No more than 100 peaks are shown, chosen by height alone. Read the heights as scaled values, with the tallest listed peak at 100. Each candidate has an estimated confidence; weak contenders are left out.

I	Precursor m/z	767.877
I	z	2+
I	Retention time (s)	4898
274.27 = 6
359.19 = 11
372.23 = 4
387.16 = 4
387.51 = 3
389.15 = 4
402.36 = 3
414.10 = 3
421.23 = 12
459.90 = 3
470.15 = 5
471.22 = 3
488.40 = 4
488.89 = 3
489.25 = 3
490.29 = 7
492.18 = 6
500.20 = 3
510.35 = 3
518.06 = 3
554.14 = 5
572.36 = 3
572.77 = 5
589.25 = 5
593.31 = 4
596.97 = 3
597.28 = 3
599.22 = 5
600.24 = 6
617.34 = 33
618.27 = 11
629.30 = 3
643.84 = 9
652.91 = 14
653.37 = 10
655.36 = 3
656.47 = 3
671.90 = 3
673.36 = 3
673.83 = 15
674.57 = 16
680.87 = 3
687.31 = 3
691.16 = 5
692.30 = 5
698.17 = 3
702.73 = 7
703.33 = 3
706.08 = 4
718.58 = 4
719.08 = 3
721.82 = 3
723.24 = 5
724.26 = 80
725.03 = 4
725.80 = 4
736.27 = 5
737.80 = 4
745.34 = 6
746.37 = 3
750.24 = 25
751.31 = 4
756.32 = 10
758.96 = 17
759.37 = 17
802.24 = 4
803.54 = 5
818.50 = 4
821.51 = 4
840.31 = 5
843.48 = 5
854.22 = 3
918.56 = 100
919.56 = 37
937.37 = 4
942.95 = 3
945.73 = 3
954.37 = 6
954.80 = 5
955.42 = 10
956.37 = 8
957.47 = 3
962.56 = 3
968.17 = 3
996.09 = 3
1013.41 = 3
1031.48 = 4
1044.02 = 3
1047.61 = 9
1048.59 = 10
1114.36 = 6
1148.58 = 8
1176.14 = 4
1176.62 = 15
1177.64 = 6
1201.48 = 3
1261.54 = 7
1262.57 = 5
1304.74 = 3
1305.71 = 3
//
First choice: VMQEEPESLAFVR
P(correct): 0.99
Mods: none; Elemental formula: C67H107N17O22S; Calculated monoisotopic mass: 1533.7497 Da; Matched intensity: 42%; Cleavages seen: 8 of 12; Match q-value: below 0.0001; From protein: Kinesin-like protein (AB1Y20_012836, A0AB34IKH0); Precursor neutral mass: 1533.739 Da
Assigned peaks: y_2 (274.27); b_3 (359.19); y_3 (421.23); b_4-H2O (470.15); a_5 (589.25); b_5-H2O (599.22); b_5-NH3 (600.24); b_5 (617.34); b_5 isotope (618.27); y_11-H2O^2 (643.84); y_11^2 (652.91); precursor-H2O^2 (758.96); y_7-H2O (803.54); y_7 (821.51); b_7 (843.48); y_8 (918.56); y_8 isotope (919.56); y_9 (1047.61); y_10 (1176.62); y_10 isotope (1177.64); b_11 (1261.54); b_11 isotope (1262.57); y_11 (1304.74); y_11 isotope (1305.71)

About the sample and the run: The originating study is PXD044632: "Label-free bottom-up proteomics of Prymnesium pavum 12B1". Source organism: Prymnesium parvum. Recorded for this sample: strain: 12B1; material: lyophilized cell pellet; extract: tryptic peptides (urea/SDS lysate). The proteins had been digested by trypsin. Spectra were acquired by CID fragmentation; the instrument was Orbitrap Fusion. Fragment tolerance: 0.5 m/z.